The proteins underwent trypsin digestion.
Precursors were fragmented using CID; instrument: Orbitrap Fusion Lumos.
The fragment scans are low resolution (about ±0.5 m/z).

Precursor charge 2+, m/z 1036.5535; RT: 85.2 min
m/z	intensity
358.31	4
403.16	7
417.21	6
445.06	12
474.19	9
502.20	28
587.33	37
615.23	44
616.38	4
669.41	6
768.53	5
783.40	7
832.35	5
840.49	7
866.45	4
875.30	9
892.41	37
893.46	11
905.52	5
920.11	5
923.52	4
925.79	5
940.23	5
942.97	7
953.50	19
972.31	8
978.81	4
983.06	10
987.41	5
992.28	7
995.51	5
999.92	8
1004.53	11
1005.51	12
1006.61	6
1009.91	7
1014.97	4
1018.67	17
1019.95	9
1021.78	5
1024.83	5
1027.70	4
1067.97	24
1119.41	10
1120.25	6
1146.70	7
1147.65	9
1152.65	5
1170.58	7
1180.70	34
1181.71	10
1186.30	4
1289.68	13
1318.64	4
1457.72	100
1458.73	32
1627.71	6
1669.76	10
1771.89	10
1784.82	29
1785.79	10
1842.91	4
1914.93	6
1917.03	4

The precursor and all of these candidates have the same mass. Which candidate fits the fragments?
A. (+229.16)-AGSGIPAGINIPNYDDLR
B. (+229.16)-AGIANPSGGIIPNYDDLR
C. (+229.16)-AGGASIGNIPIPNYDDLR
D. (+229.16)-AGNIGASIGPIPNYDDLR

A - (+229.16)-AGSGIPAGINIPNYDDLR. The number of matched b and y ions is 19 for A, 11 for B, 9 for C and 9 for D.

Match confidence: 0.99
Annotation: b2 at 358.31; y3 at 403.16; a3 at 417.21; b3 at 445.06; a4 at 474.19; b4 at 502.20; a5 at 587.33; b5 at 615.23; b5 13C at 616.38; b7 at 783.40; b8 at 840.49; y7-NH3 at 875.30; y7 at 892.41; y7 13C at 893.46; b9 at 953.50; y8-H2O at 987.41; y8 at 1005.51; y8 13C at 1006.61; precursor-H2O++ at 1027.70; y9 at 1119.41; y9 13C at 1120.25; a11 at 1152.65; b11 at 1180.70; b11 13C at 1181.71; y11 at 1289.68; y13 at 1457.72; y13 13C at 1458.73; y15 at 1627.71; b15 at 1669.76; y17 at 1771.89; b16 at 1784.82; b16 13C at 1785.79